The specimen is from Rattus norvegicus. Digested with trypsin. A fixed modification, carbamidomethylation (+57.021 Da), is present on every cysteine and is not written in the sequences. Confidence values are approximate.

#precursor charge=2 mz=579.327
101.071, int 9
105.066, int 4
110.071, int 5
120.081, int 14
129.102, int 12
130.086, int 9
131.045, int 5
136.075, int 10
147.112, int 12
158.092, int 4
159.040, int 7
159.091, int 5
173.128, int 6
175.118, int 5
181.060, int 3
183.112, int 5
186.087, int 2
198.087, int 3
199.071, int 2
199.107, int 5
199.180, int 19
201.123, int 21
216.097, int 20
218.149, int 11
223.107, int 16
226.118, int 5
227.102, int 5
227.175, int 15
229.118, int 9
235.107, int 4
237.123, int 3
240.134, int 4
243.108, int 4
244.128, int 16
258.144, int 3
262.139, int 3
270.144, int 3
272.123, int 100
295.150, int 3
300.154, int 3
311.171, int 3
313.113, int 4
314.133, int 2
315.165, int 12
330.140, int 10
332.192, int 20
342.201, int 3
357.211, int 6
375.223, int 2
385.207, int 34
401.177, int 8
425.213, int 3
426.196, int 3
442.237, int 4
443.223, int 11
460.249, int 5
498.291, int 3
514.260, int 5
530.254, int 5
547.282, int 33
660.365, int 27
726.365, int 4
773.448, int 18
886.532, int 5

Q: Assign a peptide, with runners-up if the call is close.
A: [+43.0058]-DILLISQNAK, good, 90%

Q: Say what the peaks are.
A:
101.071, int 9 Q immonium
105.066, int 4 ?
110.071, int 5 ?
120.081, int 14 ?
129.102, int 12 y1-H2O
130.086, int 9 y1-NH3
131.045, int 5 a1
136.075, int 10 ?
147.112, int 12 y1
158.092, int 4 int(NA-CO)
159.040, int 7 b1
159.091, int 5 ?
173.128, int 6 ?
175.118, int 5 ?
181.060, int 3 ?
183.112, int 5 ?
186.087, int 2 int(NA)
198.087, int 3 int(SQ-H2O)
199.071, int 2 ?
199.107, int 5 ?
199.180, int 19 int(IL-CO)
201.123, int 21 y2-NH3
216.097, int 20 int(SQ)
218.149, int 11 y2
223.107, int 16 ?
226.118, int 5 ?
227.102, int 5 ?
227.175, int 15 int(IL)
229.118, int 9 ?
235.107, int 4 ?
237.123, int 3 ?
240.134, int 4 ?
243.108, int 4 int(QN)
244.128, int 16 a2
258.144, int 3 ?
262.139, int 3 ?
270.144, int 3 ?
272.123, int 100 b2
295.150, int 3 ?
300.154, int 3 ?
311.171, int 3 ?
313.113, int 4 ?
314.133, int 2 ?
315.165, int 12 y3-NH3
330.140, int 10 int(SQN)
332.192, int 20 y3
342.201, int 3 ?
357.211, int 6 a3
375.223, int 2 ?
385.207, int 34 b3
401.177, int 8 int(SQNA)
425.213, int 3 ?
426.196, int 3 ?
442.237, int 4 y4-H2O
443.223, int 11 y4-NH3
460.249, int 5 y4
498.291, int 3 b4
514.260, int 5 ?
530.254, int 5 y5-NH3
547.282, int 33 y5
660.365, int 27 y6
726.365, int 4 ?
773.448, int 18 y7
886.532, int 5 y8

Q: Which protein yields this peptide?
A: Ig gamma-2B chain C region (Igh-1a, P20761), residues 135 to 144; the same sequence is also encoded elsewhere (other genes: 1).

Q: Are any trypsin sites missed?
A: There are none.